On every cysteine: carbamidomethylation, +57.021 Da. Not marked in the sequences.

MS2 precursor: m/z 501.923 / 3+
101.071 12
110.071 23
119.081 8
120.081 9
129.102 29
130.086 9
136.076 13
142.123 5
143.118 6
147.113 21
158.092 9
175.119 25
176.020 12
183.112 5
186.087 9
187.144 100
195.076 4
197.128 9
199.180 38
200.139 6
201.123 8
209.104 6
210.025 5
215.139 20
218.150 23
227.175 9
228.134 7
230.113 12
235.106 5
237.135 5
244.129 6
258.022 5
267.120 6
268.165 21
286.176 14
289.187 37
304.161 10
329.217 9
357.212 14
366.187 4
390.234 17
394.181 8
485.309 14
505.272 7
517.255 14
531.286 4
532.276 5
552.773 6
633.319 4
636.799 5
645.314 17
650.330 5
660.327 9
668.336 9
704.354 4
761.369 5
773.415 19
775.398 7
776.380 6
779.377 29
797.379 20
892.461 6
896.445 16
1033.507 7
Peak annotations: y1 +R 175.119, y5 505.272, y6 +Y 668.336, y7 +E 797.379, y8 +V 896.445, y9 +H 1033.507, y9++ 517.255, y10++ +A 552.773, y12++ +NA 645.314, b2 +TI 215.139, y1-NH3 158.092, y6-H2O 650.330, y12-NH3++ 636.799, b2-H2O 197.128, a2 187.144, internal NA 186.087, internal IN-CO 200.139, internal AH 209.104, internal IN 228.134, internal HV 237.135, internal TAA 244.129, internal NAAH 394.181, immonium H 110.071, immonium Y 136.076
Peptide matches:
- TINAAHVEYSTAAR: 98%
Modified residues: none
Formula: C64H102N20O22
Share of listed intensity explained: 43%
Bonds covered: 8 of 13
Protein: Elongation factor Tu, mitochondrial (TUFM, P49411)
Measured neutral mass: 1502.747 Da

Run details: Species sampled: Homo sapiens. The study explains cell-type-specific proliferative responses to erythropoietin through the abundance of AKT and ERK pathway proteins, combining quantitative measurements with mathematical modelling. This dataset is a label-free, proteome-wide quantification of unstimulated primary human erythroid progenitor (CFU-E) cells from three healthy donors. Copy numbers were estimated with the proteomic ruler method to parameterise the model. Recorded for this sample: strain: primary erythroid progenitor (CFU-E) cells; material: whole cell lysate; clinical group: healthy donor; treatment: unstimulated, growth factor deprived; method: label-free LC-MS/MS, Q Exactive. Precursor fragmentation: HCD.